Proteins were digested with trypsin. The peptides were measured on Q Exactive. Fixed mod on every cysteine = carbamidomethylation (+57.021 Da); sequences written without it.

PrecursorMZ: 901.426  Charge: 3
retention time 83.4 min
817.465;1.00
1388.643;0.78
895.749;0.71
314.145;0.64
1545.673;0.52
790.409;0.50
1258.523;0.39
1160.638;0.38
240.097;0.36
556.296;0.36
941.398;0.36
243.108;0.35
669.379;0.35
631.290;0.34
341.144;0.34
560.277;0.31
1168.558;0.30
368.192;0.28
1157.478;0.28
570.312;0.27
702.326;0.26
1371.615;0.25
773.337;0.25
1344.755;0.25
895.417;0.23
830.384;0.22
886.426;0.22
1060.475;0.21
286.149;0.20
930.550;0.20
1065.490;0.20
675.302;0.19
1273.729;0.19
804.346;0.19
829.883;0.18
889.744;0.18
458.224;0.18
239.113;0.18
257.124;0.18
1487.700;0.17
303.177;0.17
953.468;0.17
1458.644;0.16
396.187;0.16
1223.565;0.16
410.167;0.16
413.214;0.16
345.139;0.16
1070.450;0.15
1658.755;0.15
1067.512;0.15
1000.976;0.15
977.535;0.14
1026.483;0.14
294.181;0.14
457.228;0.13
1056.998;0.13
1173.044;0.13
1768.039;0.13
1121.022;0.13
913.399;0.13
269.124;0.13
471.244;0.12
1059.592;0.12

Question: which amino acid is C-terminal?
That is arginine (R).

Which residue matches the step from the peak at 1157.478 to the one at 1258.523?
For a gap of 101.045, the match is threonine (T), with residue mass 101.048.

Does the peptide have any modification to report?
No reportable modification.

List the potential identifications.
1. QQTSQETQLISSLTSEHEDQEQR (probable)

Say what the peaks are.
- 239.11: b_2-H2O
- 240.10: b_2-NH3
- 257.12: b_2
- 286.15: y_2-NH3
- 303.18: y_2
- 341.14: b_3-NH3
- 345.14: SQE internal
- 560.28: y_4
- 675.30: y_5
- 773.34: y_13²⁺
- 804.35: y_6
- 829.88: y_14²⁺
- 830.38: y_14²⁺ 13C
- 886.43: y_15²⁺
- 895.42: precursor-H2O³⁺
- 895.75: precursor-NH3³⁺
- 913.40: b_8-H2O
- 941.40: y_7
- 1000.98: y_17²⁺
- 1026.48: b_9-H2O
- 1065.49: y_18²⁺
- 1070.45: y_8
- 1121.02: y_19-NH3²⁺
- 1157.48: y_9
- 1173.04: y_20²⁺
- 1223.57: y_21²⁺
- 1258.52: y_10
- 1371.62: y_11
- 1458.64: y_12
- 1545.67: y_13
- 1658.76: y_14
Likely also present: GANAVGYTNYPDNAVFK, 2+, precursor 900.93. Ions: b_3 243.11, y_2 294.18, b_4 314.15, b_5 413.21, y_7 790.41, y_8 953.47, y_9 1067.51, y_10 1168.56, y_12 1388.64